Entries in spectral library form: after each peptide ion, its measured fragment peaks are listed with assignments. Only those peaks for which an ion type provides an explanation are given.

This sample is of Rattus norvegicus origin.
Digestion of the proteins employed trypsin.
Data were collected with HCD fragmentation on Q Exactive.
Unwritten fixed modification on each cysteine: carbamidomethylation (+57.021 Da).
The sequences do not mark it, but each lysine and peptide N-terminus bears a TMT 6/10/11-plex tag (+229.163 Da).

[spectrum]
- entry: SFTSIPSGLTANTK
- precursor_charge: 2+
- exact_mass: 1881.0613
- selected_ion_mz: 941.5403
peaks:
120.081, 9 [imm. F]
230.170, 79 [intact tag]
289.207, 3 [a1]
317.202, 26 [b1]
376.276, 28 [y1]
436.275, 12 [a2]
464.271, 18 [b2]
477.323, 21 [y2]
537.322, 3 [a3]
565.319, 25 [b3]
591.365, 18 [y3]
624.353, 13 [a4]
634.339, 24 [b4-H2O]
652.350, 82 [b4]
662.402, 10 [y4]
737.439, 23 [a5]
747.422, 18 [b5-H2O]
763.443, 14 [y5]
765.434, 44 [b5]
932.532, 4 [parent-H2O++]
933.550, 11 [y7]
1020.579, 9 [y8]
1099.622, 4 [y9-H2O]
1100.612, 10 [y9-NH3]
1117.639, 100 [y9]
1317.743, 4 [y11]
1418.802, 3 [y12]
Probability correct: 99%

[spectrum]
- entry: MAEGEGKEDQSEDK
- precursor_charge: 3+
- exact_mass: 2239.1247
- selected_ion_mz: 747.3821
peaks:
230.170, 100 [intact tag]
333.216, 14 [a1]
361.210, 22 [b1]
376.275, 53 [y1]
404.254, 4 [a2]
432.248, 11 [b2]
491.302, 11 [y2]
533.296, 4 [a3]
561.290, 14 [b3]
581.320, 4 [b7++]
581.823, 4 [b7++ iso1]
620.345, 5 [y3]
645.842, 4 [b8++]
703.354, 38 [b9++]
703.856, 57 [b9++ iso1]
707.377, 10 [y4]
741.712, 13 [parent-NH3+++]
767.382, 4 [b10++]
767.885, 5 [b10++ iso1]
817.428, 4 [y5-H2O]
818.411, 8 [y5-NH3]
835.436, 21 [y5]
840.425, 6 [y11++]
932.934, 5 [b13++]
933.436, 35 [y6-NH3]
940.466, 5 [y13++]
950.457, 6 [y6]
1079.504, 4 [y7]
Probability correct: 99%

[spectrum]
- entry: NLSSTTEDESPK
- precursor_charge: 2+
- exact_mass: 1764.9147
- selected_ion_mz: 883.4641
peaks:
230.170, 90 [intact tag]
316.218, 12 [a1]
344.213, 67 [b1]
376.275, 24 [y1]
429.302, 30 [a2]
457.297, 37 [b2]
473.328, 100 [y2]
516.335, 3 [a3]
544.328, 31 [b3]
560.360, 42 [y3]
603.363, 3 [a4]
613.348, 4 [b4-H2O]
631.361, 22 [b4]
671.390, 10 [y4-H2O]
689.403, 53 [y4]
704.411, 8 [a5]
732.409, 15 [b5]
804.430, 15 [y5]
815.445, 3 [b6-H2O]
833.452, 12 [b6]
874.460, 20 [parent-H2O++]
874.952, 24 [parent-NH3++]
933.469, 11 [y6]
962.493, 9 [b7]
1034.520, 15 [y7]
1060.497, 3 [b8-NH3]
1077.523, 45 [b8]
1135.560, 8 [y8]
1178.568, 11 [a9]
1206.568, 31 [b9]
1222.593, 12 [y9]
1265.597, 5 [a10]
1275.582, 4 [b10-H2O]
1293.603, 24 [b10]
1309.632, 26 [y10]
Probability correct: 99%

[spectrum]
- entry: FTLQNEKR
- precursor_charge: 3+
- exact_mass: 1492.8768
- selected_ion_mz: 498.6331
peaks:
101.071, 14 [imm. Q]
102.055, 9 [imm. E]
112.087, 10 [imm. R-NH3]
120.081, 15 [imm. F]
158.092, 7 [y1-NH3]
175.119, 46 [y1]
230.170, 100 [intact tag]
266.692, 47 [y2++]
349.245, 10 [a1]
377.239, 20 [b1]
450.291, 6 [a2]
460.275, 7 [b2-H2O]
478.286, 53 [b2]
492.957, 10 [parent-NH3+++]
508.806, 8 [y6++]
515.350, 11 [y2-NH3]
532.378, 7 [y2]
559.329, 19 [y7++]
563.375, 8 [a3]
573.360, 7 [b3-H2O]
591.370, 26 [b3]
719.428, 19 [b4]
758.436, 13 [y4-NH3]
833.469, 8 [b5]
886.489, 3 [y5-NH3]
962.512, 12 [b6]
1117.650, 3 [y7]
Probability correct: 99%

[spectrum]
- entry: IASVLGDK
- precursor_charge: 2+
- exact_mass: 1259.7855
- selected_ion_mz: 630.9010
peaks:
230.170, 100 [intact tag]
315.259, 24 [a1]
343.254, 29 [b1]
376.275, 48 [y1]
386.296, 3 [a2]
414.291, 19 [b2]
473.326, 1 [a3]
483.314, 4 [b3-H2O]
491.301, 5 [y2]
501.323, 20 [b3]
548.324, 20 [y3]
572.398, 6 [a4]
582.380, 5 [b4-H2O]
600.393, 18 [b4]
621.894, 3 [parent-H2O++]
661.407, 20 [y4]
713.475, 12 [b5]
760.479, 8 [y5]
770.498, 2 [b6]
847.507, 12 [y6]
885.524, 14 [b7]
901.518, 3 [y7-NH3]
918.548, 21 [y7]
Probability correct: 99%